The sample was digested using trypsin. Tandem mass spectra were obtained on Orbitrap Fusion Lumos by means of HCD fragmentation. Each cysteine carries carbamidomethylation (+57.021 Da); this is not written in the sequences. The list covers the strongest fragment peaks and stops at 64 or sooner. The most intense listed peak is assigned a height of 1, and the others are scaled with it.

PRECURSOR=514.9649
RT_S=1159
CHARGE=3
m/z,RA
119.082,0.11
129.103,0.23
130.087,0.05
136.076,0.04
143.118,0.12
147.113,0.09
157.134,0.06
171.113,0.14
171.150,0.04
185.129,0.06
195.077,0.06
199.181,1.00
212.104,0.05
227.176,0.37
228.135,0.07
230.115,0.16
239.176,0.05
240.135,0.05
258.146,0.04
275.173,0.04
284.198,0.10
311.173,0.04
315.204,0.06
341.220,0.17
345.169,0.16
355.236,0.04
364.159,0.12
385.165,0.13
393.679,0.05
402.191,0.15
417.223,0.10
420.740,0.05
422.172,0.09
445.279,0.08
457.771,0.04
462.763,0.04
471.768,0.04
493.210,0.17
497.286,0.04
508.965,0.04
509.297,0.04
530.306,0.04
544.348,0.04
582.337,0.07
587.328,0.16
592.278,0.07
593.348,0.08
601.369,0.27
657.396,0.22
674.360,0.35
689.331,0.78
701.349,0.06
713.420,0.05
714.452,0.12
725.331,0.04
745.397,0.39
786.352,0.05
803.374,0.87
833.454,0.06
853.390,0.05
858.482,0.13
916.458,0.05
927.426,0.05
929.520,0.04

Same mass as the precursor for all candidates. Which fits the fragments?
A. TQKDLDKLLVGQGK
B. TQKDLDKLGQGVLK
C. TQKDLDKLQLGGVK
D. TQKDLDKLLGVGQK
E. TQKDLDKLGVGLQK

The answer is TQKDLDKLGVGLQK, option E.

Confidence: 0.99
Marked peaks: 147.113 is y1, 275.173 is y2, 445.279 is y4, 544.348 is y5, 601.369 is y6, 714.452 is y7, 593.348 is y11^2, 657.396 is y12^2, 230.115 is b2, 701.349 is b6, 471.768 is b8^2, 129.103 is y1-H2O, 130.087 is y1-NH3, 258.146 is y2-NH3, 212.104 is b2-H2O, 462.763 is b8-H2O^2, 508.965 is p-H2O^3, 509.297 is p-NH3^3